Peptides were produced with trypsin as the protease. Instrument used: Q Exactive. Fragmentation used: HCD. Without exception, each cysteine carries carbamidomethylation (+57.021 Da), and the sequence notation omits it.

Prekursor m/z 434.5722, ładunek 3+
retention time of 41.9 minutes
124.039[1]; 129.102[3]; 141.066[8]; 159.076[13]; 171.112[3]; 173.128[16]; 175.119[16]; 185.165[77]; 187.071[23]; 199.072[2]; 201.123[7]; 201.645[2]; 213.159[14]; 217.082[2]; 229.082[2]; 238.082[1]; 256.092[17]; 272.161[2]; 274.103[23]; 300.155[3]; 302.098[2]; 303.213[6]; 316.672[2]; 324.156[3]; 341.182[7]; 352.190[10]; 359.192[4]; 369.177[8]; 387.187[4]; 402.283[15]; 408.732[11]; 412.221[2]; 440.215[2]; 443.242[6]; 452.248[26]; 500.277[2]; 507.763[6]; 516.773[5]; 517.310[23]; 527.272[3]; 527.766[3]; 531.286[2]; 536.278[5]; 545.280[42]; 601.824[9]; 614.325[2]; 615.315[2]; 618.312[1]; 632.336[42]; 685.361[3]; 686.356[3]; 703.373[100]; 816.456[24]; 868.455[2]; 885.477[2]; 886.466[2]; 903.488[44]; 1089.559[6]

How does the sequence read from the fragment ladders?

Precursor (3+) at m/z 434.5722: neutral mass 1300.695 Da.

The y ladder begins at 19.018 (water plus a proton) and is read from the C-terminus:
y1 175.119: +156.101 = R
y2 303.213: +128.094 = K
y3 402.283: +99.070 = V
y4 517.310: +115.027 = D
y5 632.336: +115.026 = D
y6 703.373: +71.037 = A
y7 816.456: +113.083 = L/I
y8 903.488: +87.032 = S
y(n) 1089.559: +186.071 = a mass that would fit W, or A + D, or E + G
Final y -> MH+: 212.14 = a mass that would fit L/I + V

Result: [gap 212.14][gap 186.071]SLADDVKR, incomplete where a mass is shown. L = Leu or Ile.

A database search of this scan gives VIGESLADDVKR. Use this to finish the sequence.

The gap of 212.14 is VI, calculated 212.152.
The gap of 186.071 is GE, calculated 186.064.
The whole peptide comes to 1300.699 Da, against 1300.695 measured.

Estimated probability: 99%
Peak labels:
mz,ion
159.08,internal GE-CO
171.11,internal IG
173.13,internal SL-CO
175.12,y1
185.17,a2
187.07,internal GE
199.07,internal ES-H2O
201.12,internal SL
201.65,y3++
213.16,b2
217.08,internal ES
256.09,internal GES-H2O
272.16,internal SLA
274.10,internal GES
300.16,internal IGE
302.10,internal ADD
303.21,y2
316.67,y5++
352.19,y6++
387.19,internal IGES
402.28,y3
408.73,y7++
443.24,y8-H2O++
452.25,y8++
500.28,y4-NH3
507.76,y9-H2O++
516.77,y9++
517.31,y4
536.28,y10-H2O++
545.28,y10++
601.82,y11++
614.33,y5-H2O
615.32,y5-NH3
632.34,y5
685.36,y6-H2O
703.37,y6
816.46,y7
885.48,y8-H2O
886.47,y8-NH3
903.49,y8
1089.56,y10